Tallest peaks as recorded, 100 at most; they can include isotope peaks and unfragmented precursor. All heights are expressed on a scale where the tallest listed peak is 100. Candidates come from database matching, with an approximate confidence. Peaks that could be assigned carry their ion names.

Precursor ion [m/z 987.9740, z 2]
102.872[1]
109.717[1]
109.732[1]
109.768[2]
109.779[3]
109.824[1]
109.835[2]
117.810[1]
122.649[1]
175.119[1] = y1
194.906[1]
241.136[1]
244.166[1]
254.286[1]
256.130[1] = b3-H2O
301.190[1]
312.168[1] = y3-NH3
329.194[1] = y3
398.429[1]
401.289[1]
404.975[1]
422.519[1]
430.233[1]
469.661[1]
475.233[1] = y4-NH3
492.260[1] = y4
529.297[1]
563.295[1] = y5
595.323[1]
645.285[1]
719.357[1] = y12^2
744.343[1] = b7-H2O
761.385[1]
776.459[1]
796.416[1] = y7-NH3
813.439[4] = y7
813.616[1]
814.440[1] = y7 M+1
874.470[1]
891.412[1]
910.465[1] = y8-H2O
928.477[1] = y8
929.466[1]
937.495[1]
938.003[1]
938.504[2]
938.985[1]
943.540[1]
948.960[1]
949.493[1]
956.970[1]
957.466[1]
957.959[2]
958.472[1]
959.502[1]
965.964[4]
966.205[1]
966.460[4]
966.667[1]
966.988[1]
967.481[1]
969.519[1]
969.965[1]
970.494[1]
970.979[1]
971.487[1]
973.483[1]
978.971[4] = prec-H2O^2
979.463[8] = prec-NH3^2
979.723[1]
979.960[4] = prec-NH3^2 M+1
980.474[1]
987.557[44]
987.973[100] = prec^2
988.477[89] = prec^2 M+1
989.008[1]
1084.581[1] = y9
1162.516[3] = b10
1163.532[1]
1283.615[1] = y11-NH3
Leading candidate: TTAYTHSERDHLAYGPR (confidence 0.99)
Mods: none
Calculated mass: 1973.9344 Da
Error: -0.5 ppm
Backbone bonds with an ion: 8 of 16
Species: Akkermansia muciniphila
Observed mass: 1973.933 Da
Stretches of unproven order: T1-T5, H6-E8, H11-L12, G15-P16

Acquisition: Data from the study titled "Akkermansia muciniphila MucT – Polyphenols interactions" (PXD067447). Sample species: Akkermansia muciniphila ATCC BAA-835. Experimental condition: strain: MucT (ATCC BAA-835); material: cells; medium: basal medium; treatment: vehicle control; time: 12 h. Cleavage enzyme: trypsin. Setup: Orbitrap Exploris 480, HCD.